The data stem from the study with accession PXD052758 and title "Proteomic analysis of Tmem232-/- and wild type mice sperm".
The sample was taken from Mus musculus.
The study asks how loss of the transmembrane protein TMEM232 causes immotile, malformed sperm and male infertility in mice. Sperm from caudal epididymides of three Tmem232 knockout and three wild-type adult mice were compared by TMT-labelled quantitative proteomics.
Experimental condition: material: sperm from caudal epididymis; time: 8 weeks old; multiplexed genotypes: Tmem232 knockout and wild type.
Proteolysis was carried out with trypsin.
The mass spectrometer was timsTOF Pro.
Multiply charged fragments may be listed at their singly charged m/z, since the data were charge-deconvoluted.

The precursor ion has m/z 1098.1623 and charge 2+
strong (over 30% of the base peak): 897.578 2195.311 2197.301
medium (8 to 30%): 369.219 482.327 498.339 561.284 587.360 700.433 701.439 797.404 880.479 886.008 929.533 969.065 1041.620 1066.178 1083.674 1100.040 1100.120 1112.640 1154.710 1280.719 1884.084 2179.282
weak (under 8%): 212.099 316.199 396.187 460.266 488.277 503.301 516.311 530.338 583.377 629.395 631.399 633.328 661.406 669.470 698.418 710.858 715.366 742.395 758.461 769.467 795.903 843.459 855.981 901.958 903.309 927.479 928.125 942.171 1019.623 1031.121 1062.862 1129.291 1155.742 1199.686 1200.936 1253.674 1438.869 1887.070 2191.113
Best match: IVVLGFAGGNIASVPSNLLLLK [0.90]
Calculated mass: 2194.3089 Da
Precursor error: +0.5 ppm
Share of listed intensity explained: 40%
Cleavages seen: 10 of 21
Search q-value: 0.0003
From protein: Quinone oxidoreductase-like protein 2 (Cryzl2, Q3UNZ8)
Location: 259-280
Species: Mus musculus
Measured neutral mass: 2194.310 Da
Order not shown by the fragments: I1-V3, G9-I11, P15-K22
Matched peaks: y8 = 897.58 | parent = 2195.31 | y19 = 1884.08 | b7 = 700.43 | y11 = 1154.71 | b5 = 482.33 | b14-H2O = 1280.72 | y18(2+) = 886.01 | b11 = 1041.62 | b12 = 1112.64 | y10 = 1083.67 | y14 = 1438.87 | b6 = 629.40 | b13 = 1199.69